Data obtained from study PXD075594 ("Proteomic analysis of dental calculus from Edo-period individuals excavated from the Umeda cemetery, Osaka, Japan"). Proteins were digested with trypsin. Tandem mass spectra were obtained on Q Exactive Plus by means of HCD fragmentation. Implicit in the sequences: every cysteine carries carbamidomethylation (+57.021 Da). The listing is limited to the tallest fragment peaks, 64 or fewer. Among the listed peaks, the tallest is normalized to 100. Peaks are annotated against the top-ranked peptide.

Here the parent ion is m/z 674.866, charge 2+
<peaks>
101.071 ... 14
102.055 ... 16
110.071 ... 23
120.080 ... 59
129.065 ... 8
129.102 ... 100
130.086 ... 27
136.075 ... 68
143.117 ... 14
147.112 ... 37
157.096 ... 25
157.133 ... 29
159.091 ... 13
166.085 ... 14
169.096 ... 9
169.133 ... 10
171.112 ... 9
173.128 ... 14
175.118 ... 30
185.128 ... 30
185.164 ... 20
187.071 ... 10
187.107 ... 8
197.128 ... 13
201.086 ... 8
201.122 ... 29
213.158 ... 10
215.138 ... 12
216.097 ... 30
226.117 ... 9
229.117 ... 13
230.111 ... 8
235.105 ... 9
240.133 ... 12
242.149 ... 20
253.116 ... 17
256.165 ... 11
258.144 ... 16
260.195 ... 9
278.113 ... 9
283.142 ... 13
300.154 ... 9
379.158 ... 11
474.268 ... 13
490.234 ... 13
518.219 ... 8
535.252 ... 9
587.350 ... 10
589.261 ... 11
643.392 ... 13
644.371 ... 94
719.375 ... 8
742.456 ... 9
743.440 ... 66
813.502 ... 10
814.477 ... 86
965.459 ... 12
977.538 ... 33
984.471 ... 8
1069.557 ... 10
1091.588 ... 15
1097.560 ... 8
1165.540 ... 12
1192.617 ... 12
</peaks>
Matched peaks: {"a2": 129.10, "imm(Y)": 136.08, "int. AV-CO": 143.12, "b2": 157.10, "int. LA-CO": 157.13, "int. AV": 171.11, "int. VT-CO": 173.13, "y1": 175.12, "int. LA": 185.13, "int. VT": 201.12, "int. TN": 216.10, "int. VQ(+0.98)": 229.12, "int. YA": 235.11, "b3-H2O": 240.13, "int. GLA": 242.15, "b3": 258.14, "int. NY": 278.11, "int. AVQ(+0.98)": 300.15, "int. TNY": 379.16, "y4": 474.27, "b5-NH3": 518.22, "b5": 535.25, "y5": 587.35, "b6-NH3": 589.26, "y6": 644.37, "y7": 743.44, "y8": 814.48, "y9": 977.54, "y10": 1091.59, "y11": 1192.62}
Assignment: GVTNYAVGLAVQ(+0.98)R
ID confidence: 95%
Molecular formula: C59H97N17O19
Intensity explained: 63%
Backbone bonds with an ion: 9 of 12
Precursor neutral mass: 1347.717 Da
Order taken from the database: G1-V2, A10-Q12